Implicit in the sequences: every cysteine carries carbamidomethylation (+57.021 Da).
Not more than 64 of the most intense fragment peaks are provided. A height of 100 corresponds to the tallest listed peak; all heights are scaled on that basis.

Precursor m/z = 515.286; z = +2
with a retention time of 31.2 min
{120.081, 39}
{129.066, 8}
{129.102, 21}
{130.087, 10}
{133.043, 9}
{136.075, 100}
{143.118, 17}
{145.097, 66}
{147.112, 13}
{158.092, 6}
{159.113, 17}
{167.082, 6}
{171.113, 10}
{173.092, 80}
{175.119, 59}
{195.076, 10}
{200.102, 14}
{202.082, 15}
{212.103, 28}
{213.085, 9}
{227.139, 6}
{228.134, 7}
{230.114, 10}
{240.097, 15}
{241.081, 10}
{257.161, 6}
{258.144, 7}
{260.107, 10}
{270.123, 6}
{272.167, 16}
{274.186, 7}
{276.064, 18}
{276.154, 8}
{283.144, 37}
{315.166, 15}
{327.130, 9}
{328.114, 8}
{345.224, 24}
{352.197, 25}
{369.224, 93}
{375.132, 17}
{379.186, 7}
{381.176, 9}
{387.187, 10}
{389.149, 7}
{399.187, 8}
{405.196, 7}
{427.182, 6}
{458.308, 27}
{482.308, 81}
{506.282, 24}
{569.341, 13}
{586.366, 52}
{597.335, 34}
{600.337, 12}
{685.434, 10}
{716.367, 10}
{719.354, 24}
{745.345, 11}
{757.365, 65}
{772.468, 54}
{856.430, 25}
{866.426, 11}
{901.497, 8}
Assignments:
mz,ion
175.119,y1 +R
274.186,y2 +V
345.224,y3 +A
458.308,y4 +L
586.366,y5 +Q
685.434,y6 +V
772.468,y7 +S
158.092,y1-NH3
257.161,y2-NH3
569.341,y5-NH3
240.097,b2-H2O
241.081,b2-NH3
327.130,b3-H2O
328.114,b3-NH3
427.182,b4-NH3
230.114,a2
506.282,precursor-H2O^2+
315.166,internal SVQ
Proposed peptide: QESVQLAVR
How sure: 99%
Calculated monoisotopic mass: 1028.5615 Da; Intensity explained: 25%; Cleavages seen: 7 of 8; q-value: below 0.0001; Protein: Tetratricopeptide repeat protein 21B (Ttc21b, Q0HA38)
Likely co-fragmented peptide: TAVCDIPPR (2+), giving b2 173.092, y3 369.224, y4 482.308, y5 597.335, y6 757.365, y7 856.430

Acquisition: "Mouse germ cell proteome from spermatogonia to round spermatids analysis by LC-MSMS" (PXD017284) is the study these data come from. The sample was prepared from Mus musculus. The protein sample was treated with trypsin for digestion. The peptide ions were fragmented by HCD; the mass spectrometer was Q Exactive HF.